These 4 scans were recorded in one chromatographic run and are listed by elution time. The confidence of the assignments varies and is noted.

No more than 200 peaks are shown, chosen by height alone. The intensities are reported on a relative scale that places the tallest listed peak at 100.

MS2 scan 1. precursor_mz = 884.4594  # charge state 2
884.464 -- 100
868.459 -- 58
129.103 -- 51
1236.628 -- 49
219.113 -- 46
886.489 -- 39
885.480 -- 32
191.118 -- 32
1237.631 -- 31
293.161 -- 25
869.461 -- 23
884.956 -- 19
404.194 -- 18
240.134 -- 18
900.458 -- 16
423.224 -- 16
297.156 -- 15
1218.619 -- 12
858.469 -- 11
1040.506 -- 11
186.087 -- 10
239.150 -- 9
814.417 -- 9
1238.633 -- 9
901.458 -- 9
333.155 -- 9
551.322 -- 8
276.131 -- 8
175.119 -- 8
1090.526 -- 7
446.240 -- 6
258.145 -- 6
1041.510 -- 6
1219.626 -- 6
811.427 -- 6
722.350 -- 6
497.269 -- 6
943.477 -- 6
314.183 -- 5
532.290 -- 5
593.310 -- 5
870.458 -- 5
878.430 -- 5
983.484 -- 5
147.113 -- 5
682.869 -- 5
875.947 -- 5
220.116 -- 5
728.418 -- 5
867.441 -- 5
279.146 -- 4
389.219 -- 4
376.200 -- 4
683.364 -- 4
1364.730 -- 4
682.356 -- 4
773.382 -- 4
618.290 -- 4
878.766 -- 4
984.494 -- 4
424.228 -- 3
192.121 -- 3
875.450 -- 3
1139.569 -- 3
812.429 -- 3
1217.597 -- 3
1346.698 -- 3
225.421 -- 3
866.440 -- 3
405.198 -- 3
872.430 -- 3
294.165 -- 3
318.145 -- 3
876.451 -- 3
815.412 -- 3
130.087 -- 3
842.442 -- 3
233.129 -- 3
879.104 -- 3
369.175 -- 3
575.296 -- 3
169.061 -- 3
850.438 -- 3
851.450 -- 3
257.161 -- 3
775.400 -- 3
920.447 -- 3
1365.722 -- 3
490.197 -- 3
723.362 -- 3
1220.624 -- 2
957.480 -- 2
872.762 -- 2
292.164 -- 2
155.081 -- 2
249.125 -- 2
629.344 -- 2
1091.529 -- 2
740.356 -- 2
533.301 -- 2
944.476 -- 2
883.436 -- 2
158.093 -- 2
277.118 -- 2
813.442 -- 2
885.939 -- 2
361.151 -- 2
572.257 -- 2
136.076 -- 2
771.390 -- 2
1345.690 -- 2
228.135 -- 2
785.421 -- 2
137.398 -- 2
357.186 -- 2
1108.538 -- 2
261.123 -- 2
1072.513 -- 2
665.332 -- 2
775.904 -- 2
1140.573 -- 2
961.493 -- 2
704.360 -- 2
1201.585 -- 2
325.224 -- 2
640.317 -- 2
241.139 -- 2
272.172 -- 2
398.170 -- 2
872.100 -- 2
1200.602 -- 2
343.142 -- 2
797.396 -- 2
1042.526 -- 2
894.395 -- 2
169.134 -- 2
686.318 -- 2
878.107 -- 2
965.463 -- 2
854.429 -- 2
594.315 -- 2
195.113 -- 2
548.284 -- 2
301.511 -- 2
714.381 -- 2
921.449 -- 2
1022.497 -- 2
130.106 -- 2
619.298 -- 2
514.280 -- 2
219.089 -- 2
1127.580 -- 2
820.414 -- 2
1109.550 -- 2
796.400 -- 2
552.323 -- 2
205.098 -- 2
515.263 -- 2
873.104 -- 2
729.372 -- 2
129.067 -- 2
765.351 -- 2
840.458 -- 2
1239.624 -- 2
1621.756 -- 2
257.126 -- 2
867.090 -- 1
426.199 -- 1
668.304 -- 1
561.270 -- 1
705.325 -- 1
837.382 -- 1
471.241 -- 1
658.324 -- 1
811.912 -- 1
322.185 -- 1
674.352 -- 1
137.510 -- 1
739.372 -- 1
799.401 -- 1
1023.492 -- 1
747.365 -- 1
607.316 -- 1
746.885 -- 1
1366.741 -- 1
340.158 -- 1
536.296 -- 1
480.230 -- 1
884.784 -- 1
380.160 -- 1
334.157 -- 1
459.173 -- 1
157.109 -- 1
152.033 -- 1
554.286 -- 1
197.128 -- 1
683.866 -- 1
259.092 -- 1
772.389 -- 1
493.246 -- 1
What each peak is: no assignments
Putative peptide: no confident match
Neutral mass: 1766.904 Da

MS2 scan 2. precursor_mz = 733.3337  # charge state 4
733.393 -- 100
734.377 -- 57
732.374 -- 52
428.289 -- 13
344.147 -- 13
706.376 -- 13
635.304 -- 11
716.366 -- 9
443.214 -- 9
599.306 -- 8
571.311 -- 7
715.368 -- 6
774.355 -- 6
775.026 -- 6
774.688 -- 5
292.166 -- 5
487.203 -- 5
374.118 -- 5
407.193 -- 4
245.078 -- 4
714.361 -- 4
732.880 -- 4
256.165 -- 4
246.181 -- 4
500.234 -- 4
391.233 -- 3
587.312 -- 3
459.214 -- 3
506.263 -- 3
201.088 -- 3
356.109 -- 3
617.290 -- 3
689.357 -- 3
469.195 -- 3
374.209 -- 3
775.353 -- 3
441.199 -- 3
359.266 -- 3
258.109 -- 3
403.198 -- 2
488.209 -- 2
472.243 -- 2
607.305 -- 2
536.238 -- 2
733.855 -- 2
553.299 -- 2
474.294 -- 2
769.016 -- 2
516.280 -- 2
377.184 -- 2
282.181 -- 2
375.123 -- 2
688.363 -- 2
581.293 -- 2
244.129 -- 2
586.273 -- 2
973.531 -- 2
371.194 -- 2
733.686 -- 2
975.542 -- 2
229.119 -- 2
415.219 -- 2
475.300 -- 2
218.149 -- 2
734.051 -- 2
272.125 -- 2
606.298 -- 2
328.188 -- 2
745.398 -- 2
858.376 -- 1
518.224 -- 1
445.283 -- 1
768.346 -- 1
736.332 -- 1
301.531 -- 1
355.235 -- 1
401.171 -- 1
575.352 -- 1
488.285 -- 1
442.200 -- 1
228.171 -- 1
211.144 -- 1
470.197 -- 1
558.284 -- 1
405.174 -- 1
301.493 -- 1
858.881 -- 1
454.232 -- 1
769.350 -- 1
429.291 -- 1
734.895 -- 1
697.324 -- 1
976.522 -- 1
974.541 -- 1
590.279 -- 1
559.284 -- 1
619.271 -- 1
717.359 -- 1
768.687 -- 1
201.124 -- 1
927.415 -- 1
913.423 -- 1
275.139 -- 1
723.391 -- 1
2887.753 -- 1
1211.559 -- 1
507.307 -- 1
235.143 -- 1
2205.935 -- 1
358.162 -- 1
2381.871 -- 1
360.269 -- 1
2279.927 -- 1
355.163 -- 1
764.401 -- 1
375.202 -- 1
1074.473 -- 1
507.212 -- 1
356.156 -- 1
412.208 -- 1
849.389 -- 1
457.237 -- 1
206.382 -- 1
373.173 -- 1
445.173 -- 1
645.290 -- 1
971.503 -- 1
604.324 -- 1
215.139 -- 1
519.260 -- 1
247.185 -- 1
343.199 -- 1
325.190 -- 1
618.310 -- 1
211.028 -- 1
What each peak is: no assignments
Putative peptide: no confident match
Neutral mass: 2929.306 Da

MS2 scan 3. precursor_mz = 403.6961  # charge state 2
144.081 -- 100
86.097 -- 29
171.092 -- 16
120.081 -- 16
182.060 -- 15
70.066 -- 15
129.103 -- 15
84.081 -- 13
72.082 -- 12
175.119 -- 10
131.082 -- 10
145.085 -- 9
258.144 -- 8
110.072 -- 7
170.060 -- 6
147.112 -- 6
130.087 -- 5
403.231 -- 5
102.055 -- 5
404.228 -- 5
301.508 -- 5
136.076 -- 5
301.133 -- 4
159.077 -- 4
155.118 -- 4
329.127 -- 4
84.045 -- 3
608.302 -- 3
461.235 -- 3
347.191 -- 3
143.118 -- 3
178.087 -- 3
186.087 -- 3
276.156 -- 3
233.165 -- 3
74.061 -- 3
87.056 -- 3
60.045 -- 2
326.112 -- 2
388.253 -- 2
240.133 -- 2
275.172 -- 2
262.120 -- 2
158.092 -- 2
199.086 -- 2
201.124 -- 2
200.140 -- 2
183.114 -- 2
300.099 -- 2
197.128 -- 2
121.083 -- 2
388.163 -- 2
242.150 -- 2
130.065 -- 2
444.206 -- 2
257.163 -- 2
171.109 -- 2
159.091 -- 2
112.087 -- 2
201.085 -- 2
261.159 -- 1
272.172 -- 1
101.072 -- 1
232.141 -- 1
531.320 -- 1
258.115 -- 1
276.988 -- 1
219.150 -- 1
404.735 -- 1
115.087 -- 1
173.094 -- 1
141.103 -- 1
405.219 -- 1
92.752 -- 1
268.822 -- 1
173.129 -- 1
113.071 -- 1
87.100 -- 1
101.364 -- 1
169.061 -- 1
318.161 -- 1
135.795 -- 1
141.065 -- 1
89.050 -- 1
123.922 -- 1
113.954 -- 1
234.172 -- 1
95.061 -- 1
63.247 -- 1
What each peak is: no assignments
Putative peptide: unknown
Neutral mass: 805.378 Da

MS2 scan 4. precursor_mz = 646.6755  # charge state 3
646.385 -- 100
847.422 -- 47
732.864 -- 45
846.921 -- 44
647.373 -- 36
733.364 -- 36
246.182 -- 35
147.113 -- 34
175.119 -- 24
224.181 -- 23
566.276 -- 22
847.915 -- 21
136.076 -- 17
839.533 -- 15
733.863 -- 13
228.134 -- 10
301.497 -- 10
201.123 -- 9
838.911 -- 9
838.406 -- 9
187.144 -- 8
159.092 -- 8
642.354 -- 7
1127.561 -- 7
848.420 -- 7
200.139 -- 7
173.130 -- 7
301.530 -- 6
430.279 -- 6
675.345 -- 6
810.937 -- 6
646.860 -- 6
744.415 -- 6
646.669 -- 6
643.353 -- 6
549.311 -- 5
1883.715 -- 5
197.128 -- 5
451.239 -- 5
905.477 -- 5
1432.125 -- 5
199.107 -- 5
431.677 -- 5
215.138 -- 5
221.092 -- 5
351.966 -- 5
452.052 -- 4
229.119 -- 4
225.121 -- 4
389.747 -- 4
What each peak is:
147.11,y1
173.13,internal-SL-CO
200.14,internal-NL-CO
201.12,internal-SL
228.13,internal-NL
229.12,internal-DL
246.18,y2
451.24,b3
566.28,b4
642.35,y6-H2O
643.35,y6-H2O isotope
675.35,b11 2+
732.86,b12 2+
733.36,b12 2+ isotope
733.86,b12 2+ 2nd isotope
838.41,b14-NH3 2+
838.91,b14-NH3 2+ isotope
846.92,b14 2+
847.42,b14 2+ isotope
Putative peptide: RFFDNLRESLADLDVK
Confidence: probable
Error: +2.1 ppm
Share of listed intensity explained: 49%
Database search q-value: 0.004
Neutral mass: 1937.005 Da

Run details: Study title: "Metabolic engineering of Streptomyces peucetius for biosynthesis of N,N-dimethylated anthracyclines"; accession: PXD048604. Biological source: Streptomyces peucetius subsp. caesius. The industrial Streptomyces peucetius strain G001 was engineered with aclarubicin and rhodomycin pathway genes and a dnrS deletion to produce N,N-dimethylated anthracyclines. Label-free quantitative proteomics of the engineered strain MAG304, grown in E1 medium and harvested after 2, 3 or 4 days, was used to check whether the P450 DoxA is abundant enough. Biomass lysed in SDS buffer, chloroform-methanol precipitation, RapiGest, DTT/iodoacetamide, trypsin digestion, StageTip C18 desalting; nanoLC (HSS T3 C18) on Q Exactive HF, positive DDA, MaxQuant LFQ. The sample was digested using trypsin. The peptide ions were fragmented by HCD; the mass spectrometer was Q Exactive HF.